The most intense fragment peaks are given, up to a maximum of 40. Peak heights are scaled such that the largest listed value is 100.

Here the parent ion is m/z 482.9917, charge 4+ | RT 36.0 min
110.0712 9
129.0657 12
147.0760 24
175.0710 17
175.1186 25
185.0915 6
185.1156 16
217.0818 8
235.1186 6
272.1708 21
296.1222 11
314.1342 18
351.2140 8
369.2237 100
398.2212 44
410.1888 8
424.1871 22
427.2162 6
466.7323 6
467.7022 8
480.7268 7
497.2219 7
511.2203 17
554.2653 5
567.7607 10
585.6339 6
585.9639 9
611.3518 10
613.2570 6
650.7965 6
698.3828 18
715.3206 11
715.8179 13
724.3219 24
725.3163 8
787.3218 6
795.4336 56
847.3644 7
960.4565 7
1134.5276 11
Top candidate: SSSEASHTPHLPSELPPR (99%)
PTMs: none | Intensity explained: 83% | Backbone bonds with an ion: 10 of 17 | Observed mass: 1927.938 Da | Stretches of unproven order: S3-T8, P9-H10
Assignments:
  110.0712 imm. H
  147.0760 a2
  175.0710 b2
  175.1186 y1
  185.0915 int(PS)
  185.1156 y3++
  217.0818 int(SE)
  235.1186 int(PH)
  272.1708 y2
  296.1222 int(PSE-H2O)
  314.1342 int(PSE)
  351.2140 y3-H2O
  369.2237 y3
  398.2212 y7++
  427.2162 int(LPSE)
  511.2203 b10++
  567.7607 b11++
  585.6339 y16+++
  585.9639 y16+++ iso1
  611.3518 y5
  650.7965 b13-H2O++
  698.3828 y6
  715.3206 b14-H2O++
  715.8179 b14-H2O++ iso1
  724.3219 b14++
  787.3218 b8
  795.4336 y7
  1134.5276 b11

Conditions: The sample under study is from Homo sapiens. Ions fragmented via HCD.